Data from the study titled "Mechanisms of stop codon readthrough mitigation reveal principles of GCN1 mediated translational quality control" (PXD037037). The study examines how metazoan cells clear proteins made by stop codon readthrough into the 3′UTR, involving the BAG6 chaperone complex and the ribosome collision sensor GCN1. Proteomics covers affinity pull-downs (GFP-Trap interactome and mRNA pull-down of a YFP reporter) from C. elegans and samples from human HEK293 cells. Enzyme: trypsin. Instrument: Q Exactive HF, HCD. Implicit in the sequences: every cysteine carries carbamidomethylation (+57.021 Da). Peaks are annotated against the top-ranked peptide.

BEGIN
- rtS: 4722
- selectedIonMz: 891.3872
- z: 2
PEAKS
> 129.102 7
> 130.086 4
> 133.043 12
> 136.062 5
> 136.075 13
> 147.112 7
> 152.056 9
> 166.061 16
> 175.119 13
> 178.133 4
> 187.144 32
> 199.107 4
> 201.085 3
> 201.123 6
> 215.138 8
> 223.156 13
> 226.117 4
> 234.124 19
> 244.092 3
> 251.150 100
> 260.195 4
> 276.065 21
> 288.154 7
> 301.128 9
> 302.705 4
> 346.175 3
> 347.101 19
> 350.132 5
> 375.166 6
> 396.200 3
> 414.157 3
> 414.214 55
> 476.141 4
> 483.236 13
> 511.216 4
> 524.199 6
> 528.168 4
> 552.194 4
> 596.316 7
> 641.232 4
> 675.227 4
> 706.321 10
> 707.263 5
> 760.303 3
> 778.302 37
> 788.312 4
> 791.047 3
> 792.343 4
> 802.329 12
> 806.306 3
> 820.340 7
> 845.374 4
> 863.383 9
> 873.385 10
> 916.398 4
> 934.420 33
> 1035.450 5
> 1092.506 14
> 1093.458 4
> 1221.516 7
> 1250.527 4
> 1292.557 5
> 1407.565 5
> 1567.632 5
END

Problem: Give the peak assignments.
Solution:
* 129.102 = y1-H2O
* 130.086 = y1-NH3
* 133.043 = imm C(cam)
* 147.112 = y1
* 187.144 = a2
* 215.138 = b2
* 260.195 = y2
* 347.101 = internal CDA
* 375.166 = b3
* 476.141 = internal CDAE
* 675.227 = internal PMSDDE
* 706.321 = y6
* 820.340 = y7-NH3
* 916.398 = y8-H2O
* 934.420 = y8
* 1035.450 = y9
* 1092.506 = y10
* 1221.516 = y11
* 1292.557 = y12
* 1407.565 = y13
* 1567.632 = y14

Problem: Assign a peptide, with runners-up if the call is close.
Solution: TICDAEGTPMSDDELK (0.99)

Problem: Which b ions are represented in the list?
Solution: b2 and b3.

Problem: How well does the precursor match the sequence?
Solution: m/z (calc) = 891.3820; error = +5.8 ppm.

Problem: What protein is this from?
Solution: Replication factor C subunit 4 (rfc-4, P53016, Caenorhabditis elegans), residues 188 to 203.